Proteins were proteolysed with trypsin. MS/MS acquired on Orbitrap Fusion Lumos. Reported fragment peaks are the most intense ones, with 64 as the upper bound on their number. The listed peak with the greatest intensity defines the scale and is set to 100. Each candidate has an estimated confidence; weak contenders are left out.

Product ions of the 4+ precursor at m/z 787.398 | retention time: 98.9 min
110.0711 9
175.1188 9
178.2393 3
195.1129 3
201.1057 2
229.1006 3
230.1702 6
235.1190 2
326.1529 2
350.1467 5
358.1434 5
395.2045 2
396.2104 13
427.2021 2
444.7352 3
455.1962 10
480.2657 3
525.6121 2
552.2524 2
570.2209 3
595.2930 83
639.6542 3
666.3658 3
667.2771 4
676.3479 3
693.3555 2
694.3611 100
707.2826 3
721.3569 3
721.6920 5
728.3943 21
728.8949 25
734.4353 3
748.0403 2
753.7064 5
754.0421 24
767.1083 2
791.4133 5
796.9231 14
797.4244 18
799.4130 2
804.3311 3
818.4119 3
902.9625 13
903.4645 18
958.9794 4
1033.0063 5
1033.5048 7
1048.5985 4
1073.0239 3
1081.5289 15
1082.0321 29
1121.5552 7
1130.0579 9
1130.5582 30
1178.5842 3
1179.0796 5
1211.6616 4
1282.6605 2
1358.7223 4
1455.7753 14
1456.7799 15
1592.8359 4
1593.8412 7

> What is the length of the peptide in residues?
Residue count: 23.

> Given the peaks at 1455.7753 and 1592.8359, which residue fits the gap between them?
A residue mass of 137.0589, that of histidine (H), matches the observed gap of 137.0606.

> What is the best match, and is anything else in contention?
[+229.1629]-SYDVPPPPMEPDHPFYSNISK[+229.1629]DR, firm, 99%

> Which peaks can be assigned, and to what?
110.0711 imm. H
175.1188 y1
195.1129 internal PP
201.1057 internal PM-CO
229.1006 internal PM
230.1702 tag ion
235.1190 internal HP
326.1529 internal PPM
350.1467 internal PDH
358.1434 internal PME
455.1962 internal PPME
480.2657 b2
552.2524 internal PPPME
570.2209 internal PMEPD
595.2930 b3
666.3658 a4
667.2771 internal PPMEPD
676.3479 b4-H2O
694.3611 b4
707.2826 internal PMEPDH
721.3569 y16(3+)
721.6920 y16(3+) 13C
728.3943 y10(2+)
728.8949 y10(2+) 13C
734.4353 y4
753.7064 y17(3+)
791.4133 b5
796.9231 y11(2+)
797.4244 y11(2+) 13C
818.4119 y19(3+)
902.9625 y13(2+)
903.4645 y13(2+) 13C
958.9794 y14-NH3(2+)
1033.0063 y15(2+)
1033.5048 y15(2+) 13C
1048.5985 y7
1073.0239 y16-NH3(2+)
1081.5289 y16(2+)
1082.0321 y16(2+) 13C
1130.0579 y17(2+)
1178.5842 y18(2+)
1179.0796 y18(2+) 13C
1211.6616 y8
1358.7223 y9
1455.7753 y10
1456.7799 y10 13C
1592.8359 y11

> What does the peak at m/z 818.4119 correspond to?
The m/z 818.4119 peak is y19(3+), meaning the last 19 residues (PPPPMEPDHPFYSNISKDR), charge 3+.

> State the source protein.
Phosphoglycerate mutase (PGAM1, A0ABI7Y6N8), residues 196 to 218.